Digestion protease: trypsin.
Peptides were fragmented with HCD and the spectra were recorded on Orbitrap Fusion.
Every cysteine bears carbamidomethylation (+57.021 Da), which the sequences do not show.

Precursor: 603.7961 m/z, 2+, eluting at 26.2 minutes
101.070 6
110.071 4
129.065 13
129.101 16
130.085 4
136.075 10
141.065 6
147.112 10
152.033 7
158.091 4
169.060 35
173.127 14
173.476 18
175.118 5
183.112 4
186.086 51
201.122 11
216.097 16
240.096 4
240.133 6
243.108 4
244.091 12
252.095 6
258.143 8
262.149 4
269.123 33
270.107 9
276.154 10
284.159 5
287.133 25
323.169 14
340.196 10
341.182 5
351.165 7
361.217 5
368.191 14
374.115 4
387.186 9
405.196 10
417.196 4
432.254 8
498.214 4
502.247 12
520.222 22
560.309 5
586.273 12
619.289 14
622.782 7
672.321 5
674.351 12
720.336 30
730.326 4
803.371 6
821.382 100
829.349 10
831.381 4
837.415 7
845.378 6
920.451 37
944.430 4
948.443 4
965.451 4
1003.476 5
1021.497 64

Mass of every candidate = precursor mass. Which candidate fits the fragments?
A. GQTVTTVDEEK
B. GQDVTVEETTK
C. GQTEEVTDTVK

A, peptide GQTVTTVDEEK.

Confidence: 99%
Fragment annotation:
- Q immonium, 101.070
- y1-H2O, 129.101
- y1-NH3, 130.085
- y1, 147.112
- a2, 158.091
- b2-NH3, 169.060
- internal TV-CO, 173.127
- internal TV-H2O, 183.112
- b2, 186.086
- internal TV, 201.122
- y2-H2O, 258.143
- b3-H2O, 269.123
- b3-NH3, 270.107
- y2, 276.154
- b3, 287.133
- b4-H2O, 368.191
- internal DEE, 374.115
- y3-H2O, 387.186
- y3, 405.196
- internal TTVD, 417.196
- y9-H2O 2+, 502.247
- y4, 520.222
- y5, 619.289
- y6, 720.336
- y7-H2O, 803.371
- y7, 821.382
- y8, 920.451
- y9, 1021.497